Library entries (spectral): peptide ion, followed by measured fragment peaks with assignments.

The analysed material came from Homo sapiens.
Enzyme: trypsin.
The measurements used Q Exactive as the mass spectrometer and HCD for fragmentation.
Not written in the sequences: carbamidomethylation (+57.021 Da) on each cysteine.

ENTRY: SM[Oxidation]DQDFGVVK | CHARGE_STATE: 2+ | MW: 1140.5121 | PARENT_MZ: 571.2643
- 826.400   999
- 316.187   943
- 907.453   871 (y(8))
- 210.026   852
- 154.050   783
- 136.076   470
- 147.113   450 (y(1))
- 808.387   427
- 185.092   420
- 798.407   409
- 235.075   373 (b(2))
- 171.077   372 (b(2)-CH4SO)
- 143.082   356
- 663.334   348
- 136.040   334
- 246.181   329 (y(2))
- 664.358   284
- 549.341   263 (y(5))
- 645.324   254
- 212.041   249
- 129.102   232 (y(1)-H2O)
- 539.265   220 (prec-CH4SO^2)
- 792.428   213 (y(7))
- 219.135   194
- 130.087   191 (y(1)-NH3)
- 402.272   189 (y(4))
- 200.038   180
- 178.054   176
- 414.180   173
- 713.336   165
- 175.120   149
- 157.097   136
- 528.260   136
- 775.394   122 (y(7)-NH3)
- 939.515   110
- 298.176   108
- 155.082   107
- 110.072   107
- 218.049   101
- 201.124   100
- 296.198   97
- 712.335   95
- 101.072   92 (immonium Q)
- 662.279   92
- 173.129   91
- 350.103   90 (b(3))
- 272.172   87
- 563.207   86
- 120.081   85 (immonium F)
- 992.467   84
- 554.246   83
- 780.391   81
- 255.146   81
- 153.067   75
- 183.113   75
- 659.354   75
- 583.300   74
- 286.154   74
- 825.427   70
- 359.122   70 (int DQD)
- 137.047   69
- 814.348   66
- 495.748   66
- 419.193   66 (int DFGV)
END
Reliability: 99%